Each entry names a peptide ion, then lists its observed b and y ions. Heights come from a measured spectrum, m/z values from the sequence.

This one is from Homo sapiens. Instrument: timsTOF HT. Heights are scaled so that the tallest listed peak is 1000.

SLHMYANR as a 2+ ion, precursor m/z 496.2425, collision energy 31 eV
289.162 (rel. 69) y2
338.182 (rel. 210) b3
360.199 (rel. 54) y3
469.223 (rel. 21) b4
523.262 (rel. 663) y4
632.286 (rel. 32) b5
654.303 (rel. 1000) y5
703.323 (rel. 36) b6
791.362 (rel. 251) y6
904.446 (rel. 34) y7

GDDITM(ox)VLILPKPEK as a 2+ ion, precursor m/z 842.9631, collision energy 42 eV
288.083 (rel. 539) b3
373.208 (rel. 1000) y3
401.167 (rel. 265) b4
501.303 (rel. 291) y4
502.214 (rel. 465) b5
598.356 (rel. 865) y5
649.250 (rel. 652) b6
711.440 (rel. 496) y6
748.318 (rel. 530) b7
824.524 (rel. 222) y7
861.402 (rel. 396) b8
937.608 (rel. 687) y8
974.486 (rel. 209) b9
1036.677 (rel. 300) y9
1087.570 (rel. 365) b10
1183.712 (rel. 143) y10
1284.760 (rel. 191) y11
1397.844 (rel. 209) y12

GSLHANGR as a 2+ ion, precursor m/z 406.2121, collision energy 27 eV
232.140 (rel. 121) y2
346.183 (rel. 318) y3
395.204 (rel. 148) b4
417.220 (rel. 366) y4
466.241 (rel. 70) b5
554.279 (rel. 1000) y5
637.305 (rel. 94) b7
667.363 (rel. 181) y6

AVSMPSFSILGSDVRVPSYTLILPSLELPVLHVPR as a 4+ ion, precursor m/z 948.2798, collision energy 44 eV
258.145 (rel. 1000) b3
371.240 (rel. 360) y3
465.798 (rel. 441) y8(2+)
573.270 (rel. 378) b6
678.904 (rel. 504) y12(2+)
720.339 (rel. 351) b7
807.371 (rel. 315) b8
817.504 (rel. 504) y7
899.053 (rel. 315) y16(2+)
930.588 (rel. 676) y8
1024.101 (rel. 811) y18(2+)
1033.539 (rel. 541) b10
1059.631 (rel. 351) y9

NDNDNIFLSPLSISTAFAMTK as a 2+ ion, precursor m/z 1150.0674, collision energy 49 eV
230.077 (rel. 99) b2
248.160 (rel. 51) y2
344.120 (rel. 96) b3
379.201 (rel. 79) y3
450.238 (rel. 219) y4
459.147 (rel. 156) b4
573.190 (rel. 274) b5
597.307 (rel. 143) y5
668.344 (rel. 77) y6
686.274 (rel. 1000) b6
769.391 (rel. 62) y7
833.342 (rel. 178) b7
856.423 (rel. 202) y8
946.427 (rel. 278) b8
969.507 (rel. 48) y9
1033.458 (rel. 241) b9
1056.539 (rel. 180) y10
1130.511 (rel. 35) b10
1169.623 (rel. 42) y11
1243.595 (rel. 46) b11
1266.676 (rel. 360) y12
1330.627 (rel. 42) b12
1353.708 (rel. 178) y13
1443.711 (rel. 47) b13
1466.792 (rel. 54) y14
1613.861 (rel. 30) y15
1631.791 (rel. 33) b15

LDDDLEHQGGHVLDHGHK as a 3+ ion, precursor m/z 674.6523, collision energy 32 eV
229.118 (rel. 833) b2
341.193 (rel. 466) y3
344.145 (rel. 571) b3
403.219 (rel. 397) y7(2+)
459.172 (rel. 882) b4
471.749 (rel. 335) y8(2+)
478.252 (rel. 1000) y4
500.260 (rel. 466) y9(2+)
572.256 (rel. 491) b5
592.800 (rel. 571) y11(2+)
593.279 (rel. 497) y5
609.263 (rel. 435) b11(2+)
658.797 (rel. 460) b12(2+)
661.329 (rel. 391) y12(2+)
701.299 (rel. 348) b6
706.363 (rel. 702) y6
725.850 (rel. 534) y13(2+)
772.852 (rel. 702) b14(2+)
782.392 (rel. 702) y14(2+)
805.432 (rel. 373) y7
838.358 (rel. 180) b7
839.906 (rel. 478) y15(2+)
841.382 (rel. 261) b15(2+)
869.893 (rel. 447) b16(2+)
897.419 (rel. 385) y16(2+)
938.422 (rel. 460) b17(2+)
954.933 (rel. 317) y17(2+)
966.416 (rel. 180) b8
999.512 (rel. 360) y9
1056.533 (rel. 385) y10
1080.459 (rel. 261) b10

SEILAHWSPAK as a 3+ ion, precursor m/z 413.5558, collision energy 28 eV
315.203 (rel. 595) y3
363.190 (rel. 905) y6(2+)
402.235 (rel. 517) y4
455.251 (rel. 1000) y8(2+)
576.314 (rel. 888) y10(2+)
588.314 (rel. 457) y5
725.373 (rel. 310) y6
796.410 (rel. 466) y7
909.494 (rel. 448) y8

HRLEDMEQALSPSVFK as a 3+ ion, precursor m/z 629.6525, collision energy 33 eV
268.651 (rel. 62) b4(2+)
289.171 (rel. 122) y5(2+)
294.167 (rel. 53) b2
294.181 (rel. 158) y2
326.164 (rel. 693) b5(2+)
332.687 (rel. 43) y6(2+)
389.229 (rel. 84) y7(2+)
391.684 (rel. 202) b6(2+)
393.250 (rel. 110) y3
407.251 (rel. 23) b3
456.206 (rel. 73) b7(2+)
480.282 (rel. 154) y4
488.777 (rel. 51) y9(2+)
520.235 (rel. 660) b8(2+)
536.294 (rel. 67) b4
555.753 (rel. 448) b9(2+)
577.334 (rel. 310) y5
612.296 (rel. 188) b10(2+)
651.321 (rel. 1000) b5
655.812 (rel. 101) b11(2+)
664.366 (rel. 811) y6
676.332 (rel. 46) y12(2+)
704.338 (rel. 60) b12(2+)
740.853 (rel. 36) y13(2+)
747.854 (rel. 24) b13(2+)
777.451 (rel. 673) y7
782.361 (rel. 373) b6
797.388 (rel. 52) b14(2+)
797.395 (rel. 28) y14(2+)
848.488 (rel. 416) y8
870.922 (rel. 35) b15(2+)
875.446 (rel. 23) y15(2+)
911.404 (rel. 367) b7
976.546 (rel. 170) y9
1039.463 (rel. 141) b8
1105.589 (rel. 86) y10
1110.500 (rel. 135) b9
1223.584 (rel. 53) b10
1236.629 (rel. 19) y11
1310.616 (rel. 30) b11
1351.656 (rel. 35) y12
1480.699 (rel. 22) y13
1494.701 (rel. 19) b13
1593.769 (rel. 26) b14